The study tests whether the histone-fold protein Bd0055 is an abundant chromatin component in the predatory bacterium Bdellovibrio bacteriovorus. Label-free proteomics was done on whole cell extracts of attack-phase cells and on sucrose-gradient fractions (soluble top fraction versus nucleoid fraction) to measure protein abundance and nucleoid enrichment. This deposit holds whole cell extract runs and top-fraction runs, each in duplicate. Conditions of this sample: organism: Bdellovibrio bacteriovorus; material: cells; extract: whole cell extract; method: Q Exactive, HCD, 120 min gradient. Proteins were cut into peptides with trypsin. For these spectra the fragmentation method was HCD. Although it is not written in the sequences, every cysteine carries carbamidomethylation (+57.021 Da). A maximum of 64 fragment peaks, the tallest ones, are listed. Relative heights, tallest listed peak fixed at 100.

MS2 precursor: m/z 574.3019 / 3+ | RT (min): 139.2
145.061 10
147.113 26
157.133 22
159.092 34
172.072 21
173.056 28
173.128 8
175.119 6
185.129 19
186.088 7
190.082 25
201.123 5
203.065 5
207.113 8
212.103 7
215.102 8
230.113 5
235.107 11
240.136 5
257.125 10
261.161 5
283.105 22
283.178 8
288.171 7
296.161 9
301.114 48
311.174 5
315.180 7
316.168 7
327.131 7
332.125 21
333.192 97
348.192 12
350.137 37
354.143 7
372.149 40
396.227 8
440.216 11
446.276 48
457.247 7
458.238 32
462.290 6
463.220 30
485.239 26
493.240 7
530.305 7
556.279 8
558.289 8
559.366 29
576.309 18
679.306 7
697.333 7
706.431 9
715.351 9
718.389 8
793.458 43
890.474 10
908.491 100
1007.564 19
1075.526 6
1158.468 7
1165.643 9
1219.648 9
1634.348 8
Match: DGQALAGTVDSFLLWK
Assignment confidence: firm, 99%
Chemical formula: C79H121N19O24
Theoretical neutral mass: 1719.8832 Da
Error: +0.4 ppm
Matched intensity: 78%
Cleavages seen: 13 of 15
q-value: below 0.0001
Protein: Glycerol kinase (glpK, Q6MJQ2)
Protein positions: 158-173
Organism: Bdellovibrio bacteriovorus
Measured neutral mass: 1719.884 Da
Annotated peaks:
- 145.06: a2
- 147.11: y1
- 157.13: int(AL-28)
- 159.09: immonium W
- 173.06: b2
- 173.13: int(TV-28)
- 185.13: int(AL)
- 186.09: int(GQ)
- 201.12: int(TV)
- 203.07: int(DS)
- 207.11: int(SF-28)
- 212.10: int(AGT-18)
- 215.10: int(VD)
- 230.11: int(AGT)
- 235.11: int(SF)
- 257.13: int(GQA)
- 261.16: int(FL)
- 283.11: b3-18
- 301.11: b3
- 315.18: y2-18
- 316.17: y2-17
- 332.13: int(DSF-18)
- 333.19: y2
- 348.19: int(SFL)
- 350.14: int(DSF)
- 354.14: b4-18
- 372.15: b4
- 446.28: y3
- 463.22: int(DSFL)
- 485.24: b5
- 556.28: b6
- 559.37: y4
- 706.43: y5
- 793.46: y6
- 890.47: y7-18
- 908.49: y7
- 1007.56: y8
- 1165.64: y10
- 1219.65: y11-17